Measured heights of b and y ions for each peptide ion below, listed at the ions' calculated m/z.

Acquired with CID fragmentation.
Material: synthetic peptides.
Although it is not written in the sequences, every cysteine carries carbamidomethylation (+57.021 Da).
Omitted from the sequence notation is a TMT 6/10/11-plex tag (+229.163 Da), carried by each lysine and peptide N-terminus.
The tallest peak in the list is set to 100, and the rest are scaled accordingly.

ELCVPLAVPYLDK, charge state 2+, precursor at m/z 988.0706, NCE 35
359.213 : 15 (b1)
376.276 : 44 (y1)
472.297 : 17 (b2)
491.303 : 9 (y2)
604.387 : 17 (y3)
622.876 : 1 (y9++)
632.328 : 76 (b3)
672.410 : 1 (y10++)
731.396 : 73 (b4)
767.450 : 3 (y4)
808.968 : 4 (y12++)
828.449 : 5 (b5)
864.503 : 100 (y5)
941.533 : 17 (b6)
963.571 : 19 (y6)
1012.570 : 22 (b7)
1034.608 : 11 (y7)
1111.638 : 36 (b8)
1147.692 : 4 (y8)
1208.691 : 1 (b9)
1244.745 : 61 (y9)
1343.814 : 5 (y10)
1371.754 : 1 (b10)
1484.839 : 1 (b11)
1503.844 : 3 (y11)
1599.865 : 2 (b12)
1616.928 : 1 (y12)

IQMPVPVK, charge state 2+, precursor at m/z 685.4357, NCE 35
343.254 : 30 (b1)
376.276 : 55 (y1)
471.313 : 45 (b2)
475.344 : 10 (y2)
572.397 : 100 (y3)
602.353 : 55 (b3)
699.406 : 5 (b4)
768.518 : 70 (y5)
798.474 : 25 (b5)
899.559 : 20 (y6)
994.596 : 15 (b7)
1027.617 : 10 (y7)

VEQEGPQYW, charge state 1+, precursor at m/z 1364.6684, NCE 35
458.281 : 12 (b2)
586.340 : 20 (b3)
593.272 : 2 (y4)
650.293 : 2 (y5)
715.382 : 51 (b4)
772.404 : 33 (b5)
779.336 : 1 (y6)
869.457 : 4 (b6)
907.394 : 2 (y7)
997.515 : 59 (b7)
1036.437 : 2 (y8)
1160.578 : 100 (b8)

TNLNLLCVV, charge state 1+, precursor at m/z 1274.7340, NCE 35
445.261 : 5 (b2)
558.345 : 11 (b3)
672.388 : 41 (b4)
785.472 : 68 (b5)
898.556 : 90 (b6)
1058.587 : 93 (b7)
1157.655 : 100 (b8)

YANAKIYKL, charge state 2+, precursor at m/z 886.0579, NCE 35
393.234 : 10 (b1)
464.271 : 7 (b2)
489.360 : 11 (y2)
503.808 : 5 (b5++)
560.350 : 4 (b6++)
561.886 : 3 (y5++)
578.314 : 8 (b3)
597.405 : 4 (y6++)
641.882 : 5 (b7++)
649.351 : 7 (b4)
652.423 : 21 (y3)
654.426 : 6 (y7++)
689.945 : 16 (y8++)
765.507 : 16 (y4)
820.511 : 100 (b8++)
1006.609 : 19 (b5)
1119.693 : 18 (b6)
1122.765 : 10 (y5)
1193.802 : 7 (y6)
1282.756 : 12 (b7)
1307.845 : 12 (y7)
1378.882 : 14 (y8)

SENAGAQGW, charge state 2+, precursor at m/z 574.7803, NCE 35
205.097 : 15 (y1)
262.119 : 39 (y2)
317.202 : 4 (b1)
390.177 : 25 (y3)
446.245 : 8 (b2)
461.214 : 9 (y4)
518.236 : 17 (y5)
560.288 : 100 (b3)
589.273 : 9 (y6)
631.325 : 17 (b4)
688.346 : 11 (b5)
703.316 : 4 (y7)
759.383 : 53 (b6)
832.358 : 3 (y8)
887.442 : 84 (b7)
944.464 : 40 (b8)

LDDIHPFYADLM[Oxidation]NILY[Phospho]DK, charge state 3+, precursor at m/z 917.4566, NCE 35
343.254 : 6 (b1)
376.276 : 41 (y1)
412.229 : 3 (b5++)
424.212 : 2 (y4++)
458.281 : 8 (b2)
460.756 : 3 (b6++)
480.754 : 1 (y5++)
491.303 : 18 (y2)
534.290 : 10 (b7++)
537.775 : 2 (y6++)
573.308 : 49 (b3)
611.293 : 4 (y7++)
615.821 : 16 (b8++)
651.340 : 15 (b9++)
667.835 : 4 (y8++)
686.392 : 17 (b4)
708.854 : 66 (b10++)
725.349 : 4 (y9++)
734.332 : 41 (y3)
760.867 : 9 (y10++)
765.396 : 36 (b11++)
823.451 : 68 (b5)
838.913 : 47 (b12++)
842.399 : 8 (y11++)
847.416 : 100 (y4)
895.935 : 78 (b13++)
920.504 : 8 (b6)
952.477 : 99 (b14++)
960.500 : 18 (y5)
964.459 : 41 (y13++)
1009.019 : 43 (b15++)
1032.989 : 4 (y14++)
1067.572 : 11 (b7)
1074.543 : 30 (y6)
1089.531 : 30 (y15++)
1130.534 : 27 (b16++)
1147.044 : 10 (y16++)
1188.047 : 33 (b17++)
1204.558 : 7 (y17++)
1221.579 : 17 (y7)
1230.636 : 7 (b8)
1301.673 : 8 (b9)
1334.663 : 17 (y8)
1416.700 : 7 (b10)
1449.690 : 9 (y9)
1520.727 : 7 (y10)
1529.784 : 3 (b11)
1676.819 : 4 (b12)
1683.790 : 2 (y11)

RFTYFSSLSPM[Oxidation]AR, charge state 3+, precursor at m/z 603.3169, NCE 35
472.763 : 40 (b5++)
490.244 : 40 (y4)
516.279 : 40 (b6++)
559.795 : 40 (b7++)
577.276 : 60 (y5)
587.782 : 20 (y10++)
616.337 : 60 (b8++)
659.853 : 100 (b9++)
781.897 : 20 (b11++)

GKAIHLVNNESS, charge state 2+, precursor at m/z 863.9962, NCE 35
436.167 : 1 (y4)
539.860 : 72 (b6++)
550.210 : 3 (y5)
589.395 : 79 (b7++)
644.450 : 11 (b2)
646.416 : 53 (b8++)
649.279 : 5 (y6)
703.438 : 65 (b9++)
715.487 : 19 (b3)
720.904 : 1 (y11++)
762.363 : 10 (y7)
767.959 : 100 (b10++)
811.475 : 62 (b11++)
828.571 : 50 (b4)
899.422 : 22 (y8)
965.630 : 34 (b5)
1012.506 : 4 (y9)
1078.714 : 20 (b6)
1083.543 : 4 (y10)
1177.782 : 20 (b7)
1291.825 : 3 (b8)

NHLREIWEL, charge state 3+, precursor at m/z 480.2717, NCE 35
375.732 : 1 (b4++)
423.229 : 1 (y6++)
440.254 : 1 (b5++)
447.224 : 2 (y3)
496.796 : 7 (b6++)
589.835 : 18 (b7++)
654.357 : 100 (b8++)